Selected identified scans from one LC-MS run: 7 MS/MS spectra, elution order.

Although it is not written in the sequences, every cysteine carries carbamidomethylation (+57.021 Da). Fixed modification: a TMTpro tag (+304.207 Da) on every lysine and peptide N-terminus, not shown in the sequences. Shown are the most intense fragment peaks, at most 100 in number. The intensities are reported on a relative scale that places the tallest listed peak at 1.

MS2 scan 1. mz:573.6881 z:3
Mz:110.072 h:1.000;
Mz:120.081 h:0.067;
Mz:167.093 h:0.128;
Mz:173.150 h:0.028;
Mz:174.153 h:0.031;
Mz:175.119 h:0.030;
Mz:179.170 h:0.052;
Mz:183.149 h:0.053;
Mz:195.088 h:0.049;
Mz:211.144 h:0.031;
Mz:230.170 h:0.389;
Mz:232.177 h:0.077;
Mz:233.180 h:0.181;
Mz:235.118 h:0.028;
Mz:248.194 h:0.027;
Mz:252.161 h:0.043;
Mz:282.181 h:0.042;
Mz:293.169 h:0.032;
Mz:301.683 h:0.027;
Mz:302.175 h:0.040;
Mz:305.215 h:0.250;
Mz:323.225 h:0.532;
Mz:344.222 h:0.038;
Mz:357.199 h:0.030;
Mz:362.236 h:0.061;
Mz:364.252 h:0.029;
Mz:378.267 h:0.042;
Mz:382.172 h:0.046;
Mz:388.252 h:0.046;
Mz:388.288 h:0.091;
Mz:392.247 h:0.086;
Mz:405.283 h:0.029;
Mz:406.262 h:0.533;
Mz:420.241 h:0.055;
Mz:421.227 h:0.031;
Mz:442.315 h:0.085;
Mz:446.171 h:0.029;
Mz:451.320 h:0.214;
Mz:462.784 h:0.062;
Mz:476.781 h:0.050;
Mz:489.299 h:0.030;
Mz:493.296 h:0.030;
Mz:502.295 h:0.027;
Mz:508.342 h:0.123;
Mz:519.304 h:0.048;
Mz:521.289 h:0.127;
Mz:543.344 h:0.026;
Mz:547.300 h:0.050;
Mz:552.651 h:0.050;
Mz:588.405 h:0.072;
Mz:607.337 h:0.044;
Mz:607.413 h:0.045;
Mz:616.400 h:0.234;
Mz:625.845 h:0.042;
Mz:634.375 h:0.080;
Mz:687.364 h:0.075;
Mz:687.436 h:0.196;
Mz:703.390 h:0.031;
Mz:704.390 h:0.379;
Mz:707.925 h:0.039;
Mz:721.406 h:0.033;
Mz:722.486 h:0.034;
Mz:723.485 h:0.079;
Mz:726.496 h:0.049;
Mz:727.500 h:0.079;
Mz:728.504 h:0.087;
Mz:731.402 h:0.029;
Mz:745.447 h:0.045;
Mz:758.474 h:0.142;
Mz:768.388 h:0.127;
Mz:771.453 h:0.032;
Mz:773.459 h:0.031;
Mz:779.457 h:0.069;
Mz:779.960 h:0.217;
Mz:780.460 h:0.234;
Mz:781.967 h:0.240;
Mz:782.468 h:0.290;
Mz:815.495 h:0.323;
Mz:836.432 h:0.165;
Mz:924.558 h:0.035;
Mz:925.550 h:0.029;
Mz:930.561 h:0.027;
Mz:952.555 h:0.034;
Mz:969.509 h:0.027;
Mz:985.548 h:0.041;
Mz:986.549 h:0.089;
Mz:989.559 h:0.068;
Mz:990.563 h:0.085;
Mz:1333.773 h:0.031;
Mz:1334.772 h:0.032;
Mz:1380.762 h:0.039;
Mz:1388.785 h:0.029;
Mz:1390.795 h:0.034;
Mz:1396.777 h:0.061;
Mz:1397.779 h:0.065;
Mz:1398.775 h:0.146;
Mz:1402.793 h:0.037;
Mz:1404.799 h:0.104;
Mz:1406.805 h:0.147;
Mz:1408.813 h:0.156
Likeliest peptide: SELSDKK - 90%
Modifications: only the fixed ones; Error: +1.7 ppm; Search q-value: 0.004; Residues whose order the peaks leave open: none
Fragment ions: whole tag (305.215) | a1 (364.252) | b1 (392.247) | y2++ (442.315) | y1 (451.320) | a2 (493.296) | b2 (521.289) | y4++ (543.344) | b3 (634.375) | b4-H2O (703.390) | b4 (721.406) | b5 (836.432)

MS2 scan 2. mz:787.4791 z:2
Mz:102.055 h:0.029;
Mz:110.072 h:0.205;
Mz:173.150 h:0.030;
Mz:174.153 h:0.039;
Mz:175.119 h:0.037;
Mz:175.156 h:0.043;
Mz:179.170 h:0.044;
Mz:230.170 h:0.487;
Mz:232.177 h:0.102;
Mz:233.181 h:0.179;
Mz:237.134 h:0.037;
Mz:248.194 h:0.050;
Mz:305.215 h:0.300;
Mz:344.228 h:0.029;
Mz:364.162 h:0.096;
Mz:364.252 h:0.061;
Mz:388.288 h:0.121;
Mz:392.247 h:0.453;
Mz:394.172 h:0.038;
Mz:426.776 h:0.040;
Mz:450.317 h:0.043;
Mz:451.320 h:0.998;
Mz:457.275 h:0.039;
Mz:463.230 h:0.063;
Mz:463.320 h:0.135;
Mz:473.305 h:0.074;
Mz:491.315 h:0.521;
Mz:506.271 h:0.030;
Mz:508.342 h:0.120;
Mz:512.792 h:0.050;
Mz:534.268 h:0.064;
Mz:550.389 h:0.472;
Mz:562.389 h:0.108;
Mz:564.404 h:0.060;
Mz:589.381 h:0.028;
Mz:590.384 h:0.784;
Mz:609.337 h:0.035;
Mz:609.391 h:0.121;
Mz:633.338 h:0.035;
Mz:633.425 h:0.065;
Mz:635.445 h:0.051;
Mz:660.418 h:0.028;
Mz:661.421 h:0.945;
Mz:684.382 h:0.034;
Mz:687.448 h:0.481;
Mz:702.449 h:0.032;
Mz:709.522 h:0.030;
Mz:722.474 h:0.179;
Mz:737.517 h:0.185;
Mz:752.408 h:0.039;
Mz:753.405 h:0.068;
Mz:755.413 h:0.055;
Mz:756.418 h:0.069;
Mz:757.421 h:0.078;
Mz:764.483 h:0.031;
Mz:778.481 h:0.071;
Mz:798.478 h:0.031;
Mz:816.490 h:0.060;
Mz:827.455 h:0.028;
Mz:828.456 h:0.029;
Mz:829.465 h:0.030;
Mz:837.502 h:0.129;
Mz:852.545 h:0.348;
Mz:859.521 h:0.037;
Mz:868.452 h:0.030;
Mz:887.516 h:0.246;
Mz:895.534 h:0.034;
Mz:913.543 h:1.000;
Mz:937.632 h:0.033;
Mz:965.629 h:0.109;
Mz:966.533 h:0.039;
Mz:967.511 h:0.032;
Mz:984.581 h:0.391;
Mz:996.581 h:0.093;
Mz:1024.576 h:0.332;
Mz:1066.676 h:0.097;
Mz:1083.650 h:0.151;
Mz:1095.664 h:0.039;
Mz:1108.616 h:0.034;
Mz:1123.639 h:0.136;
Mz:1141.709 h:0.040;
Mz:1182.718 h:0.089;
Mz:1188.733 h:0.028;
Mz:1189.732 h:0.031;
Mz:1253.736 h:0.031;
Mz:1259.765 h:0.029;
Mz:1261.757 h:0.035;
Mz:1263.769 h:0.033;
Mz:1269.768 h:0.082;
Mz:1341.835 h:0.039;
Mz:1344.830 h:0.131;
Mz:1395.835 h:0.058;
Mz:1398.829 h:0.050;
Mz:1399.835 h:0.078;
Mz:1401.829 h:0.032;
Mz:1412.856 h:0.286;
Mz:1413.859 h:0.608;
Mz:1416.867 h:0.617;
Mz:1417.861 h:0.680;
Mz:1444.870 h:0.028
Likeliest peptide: SVVAPEHVK - 99%
Modifications: only the fixed ones; Error: -3.1 ppm; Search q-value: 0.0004; Residues whose order the peaks leave open: none
Fragment ions: E immonium (102.055) | H immonium (110.072) | internal HV (237.134) | whole tag (305.215) | internal PEH (364.162) | a1 (364.252) | b1 (392.247) | y1 (451.320) | y5++ (457.275) | internal PEHV (463.230) | a2 (463.320) | b2-H2O (473.305) | b2 (491.315) | b7++ (512.792) | y2 (550.389) | a3 (562.389) | b3 (590.384) | a4 (633.425) | b4 (661.421) | y3 (687.448) | precursor-H2O++ (778.481) | y4-H2O (798.478) | y4 (816.490) | a6 (859.521) | b6 (887.516) | y5-H2O (895.534) | y5 (913.543) | y6 (984.581) | a7 (996.581) | b7 (1024.576) | y7 (1083.650) | b8 (1123.639) | y8 (1182.718)

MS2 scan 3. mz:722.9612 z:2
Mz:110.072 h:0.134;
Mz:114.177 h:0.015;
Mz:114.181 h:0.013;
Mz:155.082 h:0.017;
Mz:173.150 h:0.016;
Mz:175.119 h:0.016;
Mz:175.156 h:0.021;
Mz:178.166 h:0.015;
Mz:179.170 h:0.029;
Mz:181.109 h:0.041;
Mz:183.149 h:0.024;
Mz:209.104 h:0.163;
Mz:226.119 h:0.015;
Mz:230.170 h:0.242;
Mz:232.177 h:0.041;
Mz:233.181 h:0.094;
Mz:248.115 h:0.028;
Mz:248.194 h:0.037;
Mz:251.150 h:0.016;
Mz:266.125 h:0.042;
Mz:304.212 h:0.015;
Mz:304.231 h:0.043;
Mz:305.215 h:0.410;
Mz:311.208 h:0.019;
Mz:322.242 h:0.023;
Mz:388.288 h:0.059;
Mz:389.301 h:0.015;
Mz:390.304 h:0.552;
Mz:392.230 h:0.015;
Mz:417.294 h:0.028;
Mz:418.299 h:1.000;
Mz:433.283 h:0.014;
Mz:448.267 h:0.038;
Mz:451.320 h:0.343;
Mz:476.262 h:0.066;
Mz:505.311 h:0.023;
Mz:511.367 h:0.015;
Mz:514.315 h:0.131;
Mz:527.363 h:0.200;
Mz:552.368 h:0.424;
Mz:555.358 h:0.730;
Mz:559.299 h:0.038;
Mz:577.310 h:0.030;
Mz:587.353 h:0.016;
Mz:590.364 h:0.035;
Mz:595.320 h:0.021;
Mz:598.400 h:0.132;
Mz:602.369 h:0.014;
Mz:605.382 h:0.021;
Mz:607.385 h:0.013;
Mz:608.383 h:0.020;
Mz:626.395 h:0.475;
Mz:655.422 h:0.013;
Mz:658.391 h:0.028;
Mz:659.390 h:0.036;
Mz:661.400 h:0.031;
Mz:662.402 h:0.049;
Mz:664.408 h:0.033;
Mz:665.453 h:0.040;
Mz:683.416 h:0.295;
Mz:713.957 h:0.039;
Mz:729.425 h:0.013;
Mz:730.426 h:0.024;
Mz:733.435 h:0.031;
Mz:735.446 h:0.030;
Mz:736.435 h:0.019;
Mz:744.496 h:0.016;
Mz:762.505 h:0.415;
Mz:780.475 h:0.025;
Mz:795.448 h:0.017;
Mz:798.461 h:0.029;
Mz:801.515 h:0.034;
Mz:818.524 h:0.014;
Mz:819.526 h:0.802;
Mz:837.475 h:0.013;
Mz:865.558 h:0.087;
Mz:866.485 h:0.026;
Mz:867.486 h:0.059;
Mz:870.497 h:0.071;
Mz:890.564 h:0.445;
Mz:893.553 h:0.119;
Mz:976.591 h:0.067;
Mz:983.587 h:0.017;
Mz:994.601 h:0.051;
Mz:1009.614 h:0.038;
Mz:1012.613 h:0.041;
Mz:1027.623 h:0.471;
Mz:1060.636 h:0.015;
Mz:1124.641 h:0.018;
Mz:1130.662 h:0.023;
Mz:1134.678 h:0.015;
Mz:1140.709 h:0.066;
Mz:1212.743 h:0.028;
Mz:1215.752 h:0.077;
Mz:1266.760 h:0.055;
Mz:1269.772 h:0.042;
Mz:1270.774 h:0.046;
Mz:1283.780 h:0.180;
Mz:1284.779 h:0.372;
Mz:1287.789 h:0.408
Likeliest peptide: IHAGPITK - 99%
Modifications: only the fixed ones; Error: +1.4 ppm; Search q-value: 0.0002; Residues whose order the peaks leave open: none
Fragment ions: H immonium (110.072) | internal GP (155.082) | internal HA-CO (181.109) | internal HA (209.104) | internal AGP (226.119) | internal HAG (266.125) | whole tag (305.215) | a1 (390.304) | b1 (418.299) | y1 (451.320) | y7-H2O++ (505.311) | y7++ (514.315) | a2 (527.363) | y2 (552.368) | b2 (555.358) | a3 (598.400) | b3-H2O (608.383) | b3 (626.395) | a4 (655.422) | y3 (665.453) | b4 (683.416) | precursor-H2O++ (713.957) | y4-H2O (744.496) | y4 (762.505) | b5 (780.475) | y5-H2O (801.515) | y5 (819.526) | a6 (865.558) | y6 (890.564) | b6 (893.553) | b7-H2O (976.591) | b7 (994.601) | y7-H2O (1009.614) | y7 (1027.623)

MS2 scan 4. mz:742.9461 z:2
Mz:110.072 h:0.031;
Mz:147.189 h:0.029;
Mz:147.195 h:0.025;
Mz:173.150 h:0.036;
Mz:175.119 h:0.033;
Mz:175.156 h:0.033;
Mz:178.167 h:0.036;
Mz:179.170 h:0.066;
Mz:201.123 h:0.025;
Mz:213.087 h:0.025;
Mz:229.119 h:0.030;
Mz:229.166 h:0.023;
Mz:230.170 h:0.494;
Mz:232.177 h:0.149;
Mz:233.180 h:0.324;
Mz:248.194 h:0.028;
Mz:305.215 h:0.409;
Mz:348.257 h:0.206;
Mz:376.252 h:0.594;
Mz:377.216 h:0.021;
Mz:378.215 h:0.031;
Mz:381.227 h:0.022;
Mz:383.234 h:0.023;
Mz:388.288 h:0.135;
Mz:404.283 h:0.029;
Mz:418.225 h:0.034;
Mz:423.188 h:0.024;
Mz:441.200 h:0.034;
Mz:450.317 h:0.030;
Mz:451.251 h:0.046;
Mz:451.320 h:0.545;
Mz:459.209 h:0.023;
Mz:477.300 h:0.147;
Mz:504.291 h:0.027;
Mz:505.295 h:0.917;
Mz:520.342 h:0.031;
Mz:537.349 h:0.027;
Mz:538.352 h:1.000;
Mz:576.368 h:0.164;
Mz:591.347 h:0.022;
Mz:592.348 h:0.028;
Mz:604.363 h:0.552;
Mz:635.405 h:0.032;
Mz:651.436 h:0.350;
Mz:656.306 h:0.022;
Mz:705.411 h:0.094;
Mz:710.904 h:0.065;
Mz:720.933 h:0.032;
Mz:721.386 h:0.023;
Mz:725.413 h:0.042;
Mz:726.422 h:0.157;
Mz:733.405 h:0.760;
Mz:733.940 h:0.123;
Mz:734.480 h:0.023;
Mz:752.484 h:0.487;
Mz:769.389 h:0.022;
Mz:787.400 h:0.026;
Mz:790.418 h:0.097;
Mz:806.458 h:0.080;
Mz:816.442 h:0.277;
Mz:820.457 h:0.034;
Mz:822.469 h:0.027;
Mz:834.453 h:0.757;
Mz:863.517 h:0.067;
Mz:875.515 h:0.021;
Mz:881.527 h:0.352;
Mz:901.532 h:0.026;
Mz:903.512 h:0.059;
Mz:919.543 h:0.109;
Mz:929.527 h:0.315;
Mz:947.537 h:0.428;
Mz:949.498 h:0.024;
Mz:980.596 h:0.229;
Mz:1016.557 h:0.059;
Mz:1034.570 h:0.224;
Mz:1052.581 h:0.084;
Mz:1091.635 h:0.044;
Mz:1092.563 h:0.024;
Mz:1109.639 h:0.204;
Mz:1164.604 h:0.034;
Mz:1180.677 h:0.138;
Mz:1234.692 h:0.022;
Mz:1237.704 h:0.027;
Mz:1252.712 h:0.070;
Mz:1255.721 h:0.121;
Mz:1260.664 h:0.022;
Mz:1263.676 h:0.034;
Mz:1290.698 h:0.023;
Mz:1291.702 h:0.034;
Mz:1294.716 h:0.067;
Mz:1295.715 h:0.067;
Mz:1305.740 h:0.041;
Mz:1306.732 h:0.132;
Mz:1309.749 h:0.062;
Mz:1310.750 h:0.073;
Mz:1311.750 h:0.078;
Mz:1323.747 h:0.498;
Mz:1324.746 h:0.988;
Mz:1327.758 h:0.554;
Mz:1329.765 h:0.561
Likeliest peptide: AEVETISK - 99%
Modifications: only the fixed ones; Error: +2.2 ppm; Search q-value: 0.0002; Residues whose order the peaks leave open: none
Fragment ions: internal IS (201.123) | internal EV (229.119) | whole tag (305.215) | a1 (348.257) | b1 (376.252) | y1 (451.320) | internal EVET (459.209) | a2 (477.300) | b2 (505.295) | y2-H2O (520.342) | y2 (538.352) | a3 (576.368) | b3 (604.363) | y3 (651.436) | a4 (705.411) | b4 (733.405) | precursor-H2O++ (733.940) | y4-H2O (734.480) | y4 (752.484) | a5 (806.458) | b5-H2O (816.442) | b5 (834.453) | y5-H2O (863.517) | y5 (881.527) | a6 (919.543) | b6-H2O (929.527) | b6 (947.537) | y6 (980.596) | b7-H2O (1016.557) | b7 (1034.570) | y7-H2O (1091.635) | y7 (1109.639)

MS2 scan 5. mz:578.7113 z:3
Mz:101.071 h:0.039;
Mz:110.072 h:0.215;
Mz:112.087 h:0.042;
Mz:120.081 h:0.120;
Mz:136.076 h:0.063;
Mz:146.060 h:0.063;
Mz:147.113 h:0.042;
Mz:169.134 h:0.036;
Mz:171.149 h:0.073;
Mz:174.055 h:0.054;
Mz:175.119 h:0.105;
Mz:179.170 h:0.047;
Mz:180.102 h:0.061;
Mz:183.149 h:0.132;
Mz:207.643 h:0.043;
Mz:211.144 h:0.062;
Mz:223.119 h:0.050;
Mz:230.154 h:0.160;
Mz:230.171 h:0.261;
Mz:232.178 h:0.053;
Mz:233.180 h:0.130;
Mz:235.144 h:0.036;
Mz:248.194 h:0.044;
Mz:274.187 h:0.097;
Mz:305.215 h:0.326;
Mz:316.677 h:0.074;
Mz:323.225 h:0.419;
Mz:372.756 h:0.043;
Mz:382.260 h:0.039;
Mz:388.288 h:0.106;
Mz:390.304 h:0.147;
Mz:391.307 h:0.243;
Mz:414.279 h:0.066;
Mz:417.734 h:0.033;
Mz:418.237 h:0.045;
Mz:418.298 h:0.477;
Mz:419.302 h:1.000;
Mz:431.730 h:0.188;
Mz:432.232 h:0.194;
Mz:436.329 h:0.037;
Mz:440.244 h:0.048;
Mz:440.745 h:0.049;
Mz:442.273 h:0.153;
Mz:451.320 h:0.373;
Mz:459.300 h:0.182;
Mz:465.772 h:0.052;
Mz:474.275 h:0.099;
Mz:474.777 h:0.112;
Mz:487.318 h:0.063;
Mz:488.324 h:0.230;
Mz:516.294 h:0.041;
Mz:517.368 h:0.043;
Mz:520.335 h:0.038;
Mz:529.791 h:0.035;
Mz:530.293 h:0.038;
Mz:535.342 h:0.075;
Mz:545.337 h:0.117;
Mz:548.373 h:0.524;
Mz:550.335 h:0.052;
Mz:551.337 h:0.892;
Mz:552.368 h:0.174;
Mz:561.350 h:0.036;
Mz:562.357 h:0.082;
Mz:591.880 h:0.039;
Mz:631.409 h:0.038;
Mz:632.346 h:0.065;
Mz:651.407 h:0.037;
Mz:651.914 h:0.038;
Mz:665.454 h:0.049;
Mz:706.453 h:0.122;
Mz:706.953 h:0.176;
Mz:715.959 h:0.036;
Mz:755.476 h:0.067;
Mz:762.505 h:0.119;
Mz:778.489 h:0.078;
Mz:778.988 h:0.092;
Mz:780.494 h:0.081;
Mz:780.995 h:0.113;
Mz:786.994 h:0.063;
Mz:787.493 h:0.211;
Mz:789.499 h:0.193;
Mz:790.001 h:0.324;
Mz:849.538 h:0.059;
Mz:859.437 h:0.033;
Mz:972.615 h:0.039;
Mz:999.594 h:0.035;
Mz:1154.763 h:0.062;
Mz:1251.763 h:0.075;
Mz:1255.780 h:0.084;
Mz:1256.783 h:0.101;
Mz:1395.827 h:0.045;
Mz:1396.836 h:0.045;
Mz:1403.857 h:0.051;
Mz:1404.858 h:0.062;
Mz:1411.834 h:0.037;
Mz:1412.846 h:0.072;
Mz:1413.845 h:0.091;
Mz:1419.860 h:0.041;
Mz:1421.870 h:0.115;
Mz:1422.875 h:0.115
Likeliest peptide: TRPILSPLTK - 90%
Modifications: only the fixed ones; Error: +3.5 ppm; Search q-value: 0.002; Residues whose order the peaks leave open: T1-L5
Fragment ions: R-NH3 immonium (112.087) | whole tag (305.215) | y1 (451.320) | b7++ (535.342) | b2-NH3 (545.337) | y2 (552.368) | b8++ (591.880) | y3 (665.454) | b4-NH3 (755.476) | y4 (762.505) | y5 (849.538) | b6 (972.615)

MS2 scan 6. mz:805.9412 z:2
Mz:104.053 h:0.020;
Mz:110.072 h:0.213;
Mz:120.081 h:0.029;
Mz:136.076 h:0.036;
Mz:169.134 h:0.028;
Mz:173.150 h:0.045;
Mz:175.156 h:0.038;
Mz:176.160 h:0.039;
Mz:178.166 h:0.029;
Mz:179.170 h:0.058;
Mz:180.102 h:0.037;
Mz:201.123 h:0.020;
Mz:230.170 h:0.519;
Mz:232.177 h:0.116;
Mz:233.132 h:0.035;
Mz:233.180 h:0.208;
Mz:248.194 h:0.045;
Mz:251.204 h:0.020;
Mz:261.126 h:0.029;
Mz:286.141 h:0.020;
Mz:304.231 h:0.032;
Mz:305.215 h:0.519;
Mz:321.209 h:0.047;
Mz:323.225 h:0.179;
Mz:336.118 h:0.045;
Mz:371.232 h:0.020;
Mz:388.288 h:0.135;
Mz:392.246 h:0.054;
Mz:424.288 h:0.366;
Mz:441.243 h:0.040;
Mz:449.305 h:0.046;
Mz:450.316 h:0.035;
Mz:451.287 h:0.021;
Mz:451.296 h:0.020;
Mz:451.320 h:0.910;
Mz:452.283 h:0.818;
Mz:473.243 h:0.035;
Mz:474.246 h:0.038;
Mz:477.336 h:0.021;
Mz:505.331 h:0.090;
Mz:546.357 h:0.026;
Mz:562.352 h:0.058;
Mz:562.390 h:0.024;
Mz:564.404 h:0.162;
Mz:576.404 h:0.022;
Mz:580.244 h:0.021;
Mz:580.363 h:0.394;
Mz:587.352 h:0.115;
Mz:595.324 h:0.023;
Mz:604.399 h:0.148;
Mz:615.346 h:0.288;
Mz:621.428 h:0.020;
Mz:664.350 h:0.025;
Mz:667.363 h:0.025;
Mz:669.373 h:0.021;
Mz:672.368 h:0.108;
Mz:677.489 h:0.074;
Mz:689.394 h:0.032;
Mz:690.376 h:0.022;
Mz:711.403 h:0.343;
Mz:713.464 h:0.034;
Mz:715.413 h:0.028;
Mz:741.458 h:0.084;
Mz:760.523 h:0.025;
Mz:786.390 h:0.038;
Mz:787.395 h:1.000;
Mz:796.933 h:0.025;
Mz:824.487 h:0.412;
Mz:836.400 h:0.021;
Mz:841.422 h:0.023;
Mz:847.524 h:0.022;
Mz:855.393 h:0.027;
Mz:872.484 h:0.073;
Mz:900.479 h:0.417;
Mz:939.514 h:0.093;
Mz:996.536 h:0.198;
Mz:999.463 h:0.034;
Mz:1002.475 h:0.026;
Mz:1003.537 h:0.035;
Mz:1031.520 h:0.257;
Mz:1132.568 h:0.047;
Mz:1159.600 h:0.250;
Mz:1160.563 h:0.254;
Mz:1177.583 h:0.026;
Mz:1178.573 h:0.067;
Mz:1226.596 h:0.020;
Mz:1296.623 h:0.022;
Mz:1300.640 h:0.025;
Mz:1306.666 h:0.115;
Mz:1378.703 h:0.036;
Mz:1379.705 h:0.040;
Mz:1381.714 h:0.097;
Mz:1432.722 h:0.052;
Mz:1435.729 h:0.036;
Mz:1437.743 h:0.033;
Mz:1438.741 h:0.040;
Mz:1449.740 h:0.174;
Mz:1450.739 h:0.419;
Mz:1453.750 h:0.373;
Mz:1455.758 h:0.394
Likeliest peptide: FYGDLMEK - 99%
Modifications: only the fixed ones; Error: +0.5 ppm; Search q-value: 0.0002; Residues whose order the peaks leave open: none
Fragment ions: M immonium (104.053) | F immonium (120.081) | Y immonium (136.076) | internal GDL (286.141) | whole tag (305.215) | internal YGD (336.118) | a1 (424.288) | y1 (451.320) | b1 (452.283) | y2-H2O (562.352) | y2 (580.363) | a2 (587.352) | b2 (615.346) | b3 (672.368) | y3 (711.403) | b4 (787.395) | precursor-H2O++ (796.933) | y4 (824.487) | a5 (872.484) | b5 (900.479) | y5 (939.514) | y6 (996.536) | b6 (1031.520) | a7 (1132.568) | y7 (1159.600) | b7 (1160.563)

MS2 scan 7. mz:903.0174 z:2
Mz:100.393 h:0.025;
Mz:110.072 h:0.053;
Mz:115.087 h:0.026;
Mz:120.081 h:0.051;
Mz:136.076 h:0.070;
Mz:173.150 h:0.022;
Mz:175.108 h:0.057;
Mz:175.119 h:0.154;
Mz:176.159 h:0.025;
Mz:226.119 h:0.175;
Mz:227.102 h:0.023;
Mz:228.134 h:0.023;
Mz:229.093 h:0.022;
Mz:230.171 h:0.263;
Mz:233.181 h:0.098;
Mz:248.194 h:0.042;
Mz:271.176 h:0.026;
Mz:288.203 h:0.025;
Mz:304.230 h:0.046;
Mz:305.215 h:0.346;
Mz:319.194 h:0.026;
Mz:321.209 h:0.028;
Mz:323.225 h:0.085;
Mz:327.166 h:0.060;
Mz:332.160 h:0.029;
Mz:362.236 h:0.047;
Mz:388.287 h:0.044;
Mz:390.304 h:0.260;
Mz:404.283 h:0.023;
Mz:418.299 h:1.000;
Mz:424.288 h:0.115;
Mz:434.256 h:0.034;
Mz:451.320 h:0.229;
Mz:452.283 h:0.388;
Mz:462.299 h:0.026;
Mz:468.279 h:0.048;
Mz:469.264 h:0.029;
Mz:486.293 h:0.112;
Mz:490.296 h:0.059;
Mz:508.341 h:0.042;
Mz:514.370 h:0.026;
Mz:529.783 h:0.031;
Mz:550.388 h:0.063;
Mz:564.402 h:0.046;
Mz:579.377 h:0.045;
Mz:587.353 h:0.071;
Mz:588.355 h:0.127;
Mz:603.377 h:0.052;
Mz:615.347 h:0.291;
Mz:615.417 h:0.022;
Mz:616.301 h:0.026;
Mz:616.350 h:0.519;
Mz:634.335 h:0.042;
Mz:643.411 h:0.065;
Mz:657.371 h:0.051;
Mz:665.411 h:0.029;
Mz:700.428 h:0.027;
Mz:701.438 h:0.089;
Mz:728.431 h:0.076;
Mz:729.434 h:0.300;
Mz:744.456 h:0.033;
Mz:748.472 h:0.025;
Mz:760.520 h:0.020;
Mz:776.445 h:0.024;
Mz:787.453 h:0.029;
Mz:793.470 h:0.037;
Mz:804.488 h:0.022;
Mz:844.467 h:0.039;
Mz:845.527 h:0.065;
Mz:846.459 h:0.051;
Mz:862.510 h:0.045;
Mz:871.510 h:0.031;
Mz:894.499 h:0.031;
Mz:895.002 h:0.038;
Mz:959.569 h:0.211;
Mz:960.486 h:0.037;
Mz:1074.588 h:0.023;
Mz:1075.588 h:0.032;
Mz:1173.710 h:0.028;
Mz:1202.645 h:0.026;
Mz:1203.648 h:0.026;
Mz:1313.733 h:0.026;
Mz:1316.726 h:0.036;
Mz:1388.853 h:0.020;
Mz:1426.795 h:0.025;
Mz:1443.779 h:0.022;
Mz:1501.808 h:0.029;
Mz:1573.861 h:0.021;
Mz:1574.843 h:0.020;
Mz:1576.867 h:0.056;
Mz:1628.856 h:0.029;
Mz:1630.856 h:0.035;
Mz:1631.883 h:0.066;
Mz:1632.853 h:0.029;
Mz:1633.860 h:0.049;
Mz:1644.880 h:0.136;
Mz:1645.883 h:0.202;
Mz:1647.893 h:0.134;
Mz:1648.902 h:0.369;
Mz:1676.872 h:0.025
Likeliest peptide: GQLQDNPAYLLLR - 90%
Modifications: only the fixed ones; Error: +1.9 ppm; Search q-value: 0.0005; Residues whose order the peaks leave open: A8-Y9
Fragment ions: Y immonium (136.076) | y1 (175.119) | y2-NH3 (271.176) | y2 (288.203) | whole tag (305.215) | b1 (362.236) | a2 (462.299) | b2 (490.296) | y4 (514.370) | b3 (603.377) | y6 (748.472) | y7 (845.527) | b5 (846.459) | precursor-NH3++ (894.499) | precursor-NH3++ 13C (895.002) | y8 (959.569) | y9 (1074.588) | y10 (1202.645) | y10 13C (1203.648) | y12-NH3 (1426.795) | y12 (1443.779)

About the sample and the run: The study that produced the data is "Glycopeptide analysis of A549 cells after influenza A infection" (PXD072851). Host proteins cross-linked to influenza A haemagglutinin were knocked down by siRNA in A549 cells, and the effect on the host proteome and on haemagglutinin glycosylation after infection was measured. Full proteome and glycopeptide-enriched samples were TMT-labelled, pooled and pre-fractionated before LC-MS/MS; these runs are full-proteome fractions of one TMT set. Recorded for this sample: organism: Homo sapiens; influenza A virus; strain: A549; material: cells; fraction: F13. The protease used was trypsin. Fragmentation was carried out by HCD.